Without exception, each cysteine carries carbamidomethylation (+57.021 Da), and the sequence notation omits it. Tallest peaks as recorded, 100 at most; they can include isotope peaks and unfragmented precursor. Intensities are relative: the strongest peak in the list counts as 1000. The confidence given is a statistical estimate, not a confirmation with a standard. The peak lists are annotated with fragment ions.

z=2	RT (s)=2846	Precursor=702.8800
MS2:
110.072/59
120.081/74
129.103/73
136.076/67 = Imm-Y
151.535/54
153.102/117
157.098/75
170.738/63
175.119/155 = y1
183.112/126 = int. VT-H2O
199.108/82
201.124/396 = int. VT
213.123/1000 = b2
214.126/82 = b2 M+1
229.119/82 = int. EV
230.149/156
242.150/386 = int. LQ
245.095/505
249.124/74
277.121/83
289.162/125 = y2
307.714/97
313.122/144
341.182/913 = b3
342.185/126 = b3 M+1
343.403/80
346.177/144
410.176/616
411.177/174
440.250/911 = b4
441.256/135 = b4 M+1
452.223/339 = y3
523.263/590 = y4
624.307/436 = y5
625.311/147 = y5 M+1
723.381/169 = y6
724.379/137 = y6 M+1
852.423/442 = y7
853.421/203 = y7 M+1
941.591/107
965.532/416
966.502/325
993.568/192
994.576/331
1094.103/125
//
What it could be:
1. (+42.01)-GLQVIEVTAYNR (confident)
Precursor error: +3.2 ppm
Share of listed intensity explained: 63%
Bond coverage: 10 of 11
From protein: Alpha-sarcoglycan (SGCA, Q16586)
Location: 99-110
Order taken from the database: G1-L2

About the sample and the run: This one is from Homo sapiens. Digestion protease: trypsin. Peptide fragmentation: HCD.